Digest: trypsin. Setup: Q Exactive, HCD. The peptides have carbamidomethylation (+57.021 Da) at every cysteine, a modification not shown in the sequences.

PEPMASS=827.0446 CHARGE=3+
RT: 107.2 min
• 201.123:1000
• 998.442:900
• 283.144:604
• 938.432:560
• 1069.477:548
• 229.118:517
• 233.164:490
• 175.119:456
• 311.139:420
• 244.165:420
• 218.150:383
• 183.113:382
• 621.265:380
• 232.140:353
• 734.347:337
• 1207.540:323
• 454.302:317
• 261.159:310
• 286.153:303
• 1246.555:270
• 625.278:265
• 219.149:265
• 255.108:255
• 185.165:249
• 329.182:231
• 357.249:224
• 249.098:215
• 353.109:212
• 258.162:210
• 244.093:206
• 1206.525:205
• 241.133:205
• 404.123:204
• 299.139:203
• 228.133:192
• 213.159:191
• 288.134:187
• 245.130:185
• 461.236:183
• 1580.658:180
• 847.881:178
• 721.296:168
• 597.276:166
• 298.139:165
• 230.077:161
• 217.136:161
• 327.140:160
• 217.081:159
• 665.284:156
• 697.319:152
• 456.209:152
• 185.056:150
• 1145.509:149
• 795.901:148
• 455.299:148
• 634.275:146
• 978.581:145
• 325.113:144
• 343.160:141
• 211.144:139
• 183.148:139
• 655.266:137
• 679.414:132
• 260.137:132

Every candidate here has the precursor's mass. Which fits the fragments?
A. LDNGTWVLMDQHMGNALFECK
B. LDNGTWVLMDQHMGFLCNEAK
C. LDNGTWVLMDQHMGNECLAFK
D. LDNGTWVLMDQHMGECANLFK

B (LDNGTWVLMDQHMGFLCNEAK). The number of matched b and y ions is 7 for A, 12 for B, 8 for C and 8 for D.

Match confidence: confident, 99%
Peaks accounted for:
| m/z | ion |
|---|---|
| 201.123 | a(2) |
| 218.150 | y(2) |
| 229.118 | b(2) |
| 311.139 | y(5)^2 |
| 329.182 | y(3)-18 |
| 343.160 | b(3) |
| 404.123 | CNE internal |
| 461.236 | y(4) |
| 621.265 | y(5) |
| 697.319 | b(12)-17^2 |
| 734.347 | y(6) |
| 938.432 | y(8) |
| 1069.477 | y(9) |
| 1145.509 | b(10) |
| 1206.525 | y(10) |
| 1580.658 | y(13) |